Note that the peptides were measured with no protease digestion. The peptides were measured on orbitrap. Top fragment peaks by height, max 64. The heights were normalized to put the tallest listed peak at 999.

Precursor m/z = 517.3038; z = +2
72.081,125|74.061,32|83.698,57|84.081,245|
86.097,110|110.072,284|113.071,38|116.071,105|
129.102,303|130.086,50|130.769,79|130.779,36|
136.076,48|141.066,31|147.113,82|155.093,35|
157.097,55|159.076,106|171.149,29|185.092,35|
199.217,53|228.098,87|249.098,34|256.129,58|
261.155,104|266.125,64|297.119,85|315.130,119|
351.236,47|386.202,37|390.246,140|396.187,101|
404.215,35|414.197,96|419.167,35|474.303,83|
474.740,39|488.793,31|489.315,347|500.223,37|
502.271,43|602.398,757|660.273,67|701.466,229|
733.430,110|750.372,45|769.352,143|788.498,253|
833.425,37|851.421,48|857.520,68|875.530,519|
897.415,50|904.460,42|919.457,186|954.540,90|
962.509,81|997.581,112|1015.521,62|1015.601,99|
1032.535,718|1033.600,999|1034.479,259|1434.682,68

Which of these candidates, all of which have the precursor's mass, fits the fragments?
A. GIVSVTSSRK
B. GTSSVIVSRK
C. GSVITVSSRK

B, that is, GTSSVIVSRK. b and y ions matched in the spectrum: 3 for A, 10 for B and 3 for C.

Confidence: 99%
Identified fragments:
m/z 147.113: y1
m/z 390.246: y3
m/z 489.315: y4
m/z 602.398: y5
m/z 701.466: y6
m/z 351.236: y6^2+
m/z 788.498: y7
m/z 875.530: y8
m/z 488.793: y9^2+
m/z 159.076: b2
m/z 129.102: y1-H2O
m/z 130.086: y1-NH3
m/z 857.520: y8-H2O
m/z 141.066: b2-H2O
m/z 228.098: b3-H2O
m/z 315.130: b4-H2O
m/z 414.197: b5-H2O
m/z 1033.600: prec
m/z 72.081: immonium V
m/z 74.061: immonium T
m/z 84.081: immonium K-NH3
m/z 86.097: immonium L/I